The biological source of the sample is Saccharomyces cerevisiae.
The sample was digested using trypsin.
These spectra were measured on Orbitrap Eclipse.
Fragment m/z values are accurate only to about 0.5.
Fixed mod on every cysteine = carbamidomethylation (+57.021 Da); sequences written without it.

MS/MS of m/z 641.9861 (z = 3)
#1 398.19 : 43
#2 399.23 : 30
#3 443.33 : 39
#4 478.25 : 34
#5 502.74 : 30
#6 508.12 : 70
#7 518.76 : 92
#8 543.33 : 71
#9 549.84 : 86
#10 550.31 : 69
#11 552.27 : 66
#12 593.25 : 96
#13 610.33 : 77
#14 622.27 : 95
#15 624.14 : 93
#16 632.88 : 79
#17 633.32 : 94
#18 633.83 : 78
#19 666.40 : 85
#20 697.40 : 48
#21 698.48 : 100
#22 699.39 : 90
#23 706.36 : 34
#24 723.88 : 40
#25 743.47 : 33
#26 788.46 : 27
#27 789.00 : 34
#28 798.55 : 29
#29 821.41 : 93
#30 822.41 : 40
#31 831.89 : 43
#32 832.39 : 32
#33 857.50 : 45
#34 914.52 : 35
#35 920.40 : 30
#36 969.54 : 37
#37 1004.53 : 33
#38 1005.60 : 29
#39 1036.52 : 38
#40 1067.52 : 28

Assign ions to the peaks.
y4 (478.25); y5 +D (593.25); y6 +L (706.36); y7 +D (821.41); y8 +V (920.40); y9 +F (1067.52); b4 (543.33); b7 +NSI (857.50); b8 +F (1004.53); b8++ (502.74); b9++ +V (552.27); b11++ +DL (666.40); b12++ +D (723.88); b13++ +E (788.46); b14++ +S (831.89); y7 isotope (822.41)

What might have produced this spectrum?
KVWENSIFVDLDESSR (99%)

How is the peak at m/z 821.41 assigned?
The signal at m/z 821.41 is annotated y7: the last 7 residues (DLDESSR), charge 1+.

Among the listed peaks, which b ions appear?
b4, b7, b8, b9, b11, b12, b13 and b14.

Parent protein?
Putative ATP-dependent RNA helicase YLR419W (YLR419W, Q06698), residues 261 to 276.